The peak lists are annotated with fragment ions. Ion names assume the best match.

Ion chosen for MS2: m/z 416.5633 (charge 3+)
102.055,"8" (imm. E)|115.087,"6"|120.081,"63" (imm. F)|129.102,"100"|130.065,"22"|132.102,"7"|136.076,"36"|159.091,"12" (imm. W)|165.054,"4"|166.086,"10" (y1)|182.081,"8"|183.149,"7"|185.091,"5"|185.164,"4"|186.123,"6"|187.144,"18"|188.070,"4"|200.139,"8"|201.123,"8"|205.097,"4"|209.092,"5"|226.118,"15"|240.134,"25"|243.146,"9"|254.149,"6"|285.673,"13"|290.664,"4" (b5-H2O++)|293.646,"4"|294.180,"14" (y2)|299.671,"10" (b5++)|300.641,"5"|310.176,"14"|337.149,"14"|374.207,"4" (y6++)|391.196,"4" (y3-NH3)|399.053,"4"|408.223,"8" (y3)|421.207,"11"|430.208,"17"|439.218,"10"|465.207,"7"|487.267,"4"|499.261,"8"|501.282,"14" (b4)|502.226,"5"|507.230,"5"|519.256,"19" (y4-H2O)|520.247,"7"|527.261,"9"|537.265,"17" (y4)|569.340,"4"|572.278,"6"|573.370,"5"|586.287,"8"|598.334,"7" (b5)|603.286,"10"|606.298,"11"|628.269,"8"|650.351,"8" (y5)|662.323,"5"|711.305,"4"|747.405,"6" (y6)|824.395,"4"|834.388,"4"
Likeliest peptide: VKWSPLENKF, 99%
Mods: none | Chemical formula: C60H90N14O15 | Intensity explained: 29% | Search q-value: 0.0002 | Source protein: Actin-related protein 2/3 complex subunit 1A (ARPC1A, Q92747) | Protein positions: 102-111 | Protein's organism: Homo sapiens | Neutral mass: 1246.668 Da | Residues the ladder does not order: V1-S4

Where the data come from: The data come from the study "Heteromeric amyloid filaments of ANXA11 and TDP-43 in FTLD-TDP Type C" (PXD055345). The sample was taken from Homo sapiens. Conditions of this sample: material: prefrontal cortex, sarkosyl-insoluble filament extract; clinical group: FTLD-TDP type C; extract: sarkosyl-insoluble, chymotrypsin digest; fraction: 1. The peptides come from proteins digested with chymotrypsin. MS instrument: Q Exactive Plus | fragmentation: HCD.